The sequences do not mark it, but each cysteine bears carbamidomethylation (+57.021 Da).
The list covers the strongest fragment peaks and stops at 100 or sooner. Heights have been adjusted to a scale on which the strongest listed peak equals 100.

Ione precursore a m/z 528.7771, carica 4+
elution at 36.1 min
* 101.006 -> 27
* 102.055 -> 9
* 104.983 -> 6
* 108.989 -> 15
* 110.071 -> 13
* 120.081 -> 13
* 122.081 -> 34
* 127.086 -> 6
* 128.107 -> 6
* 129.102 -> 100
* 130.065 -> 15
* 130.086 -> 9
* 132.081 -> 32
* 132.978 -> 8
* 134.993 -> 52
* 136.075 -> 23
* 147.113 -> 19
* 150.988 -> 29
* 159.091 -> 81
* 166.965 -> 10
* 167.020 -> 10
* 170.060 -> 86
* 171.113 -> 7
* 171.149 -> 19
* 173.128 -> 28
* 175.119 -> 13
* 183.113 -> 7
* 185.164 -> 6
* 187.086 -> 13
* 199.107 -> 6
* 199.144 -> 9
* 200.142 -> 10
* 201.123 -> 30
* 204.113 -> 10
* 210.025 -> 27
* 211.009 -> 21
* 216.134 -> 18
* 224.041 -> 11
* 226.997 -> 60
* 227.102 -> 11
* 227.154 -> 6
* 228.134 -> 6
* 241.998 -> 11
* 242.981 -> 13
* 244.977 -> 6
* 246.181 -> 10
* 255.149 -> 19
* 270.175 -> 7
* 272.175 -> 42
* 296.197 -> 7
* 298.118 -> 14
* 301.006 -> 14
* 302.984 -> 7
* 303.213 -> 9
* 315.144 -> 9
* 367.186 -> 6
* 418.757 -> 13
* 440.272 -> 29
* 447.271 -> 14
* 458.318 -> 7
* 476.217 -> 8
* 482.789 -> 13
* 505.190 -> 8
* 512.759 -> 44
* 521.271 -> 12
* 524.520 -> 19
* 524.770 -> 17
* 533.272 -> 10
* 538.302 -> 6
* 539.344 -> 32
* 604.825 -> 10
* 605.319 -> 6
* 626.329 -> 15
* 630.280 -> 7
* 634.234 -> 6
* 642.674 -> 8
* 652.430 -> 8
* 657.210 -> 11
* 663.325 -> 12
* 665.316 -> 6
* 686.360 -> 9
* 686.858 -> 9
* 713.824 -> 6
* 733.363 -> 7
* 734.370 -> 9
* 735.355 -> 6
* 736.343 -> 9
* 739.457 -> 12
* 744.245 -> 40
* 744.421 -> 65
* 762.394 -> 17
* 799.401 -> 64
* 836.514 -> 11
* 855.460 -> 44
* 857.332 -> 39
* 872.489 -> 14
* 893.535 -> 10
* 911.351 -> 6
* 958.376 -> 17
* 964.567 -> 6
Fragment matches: y1 +K at 147.113, y2 +R at 303.213, y3 +H at 440.272, y4 +V at 539.344, y4^2+ at 270.175, y5 +I at 652.430, y6 +S at 739.457, y7 +P at 836.514, y7^2+ at 418.757, y8 +G at 893.535, y8^2+ at 447.271, y9 +A at 964.567, y9^2+ at 482.789, y11^2+ +DE at 604.825, y12^2+ +Y at 686.360, y14^2+ +PE at 799.401, y14^3+ at 533.272, y17^3+ +ISK at 642.674, y1-18 at 129.102, y1-17 at 130.086, y10-18^2+ at 538.302, b11-17^2+ at 630.280, a2 at 272.175, precursor-17^4+ at 524.520, internal-PEYD at 505.190, internal-PEYDE at 634.234, Imm-E at 102.055, Imm-H at 110.071, Imm-Y at 136.075, Imm-W at 159.091, precursor-17^4+ M+1 at 524.770, y12^2+ M+1 at 686.858
Suggested sequence: WISKPEYDEAGPSIVHRK
ID confidence: 99%
Mods: none | Calculated mass: 2111.0800 Da | Precursor error: -0.3 ppm | Intensity explained: 35% | From protein: Actin, gamma-enteric smooth muscle (ACTG2, P63267) | Observed mass: 2111.079 Da

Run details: Source organism: Homo sapiens. The sample: run type: fraction series; material: ureter tissue; clinical group: healthy; extract: whole tissue protein extract, OFFGel isoelectric focusing prefractionation, tryptic digest; method: Q Exactive, 120 min reversed-phase gradient, DDA; fraction: OFFGel fraction 8. Ions fragmented via HCD.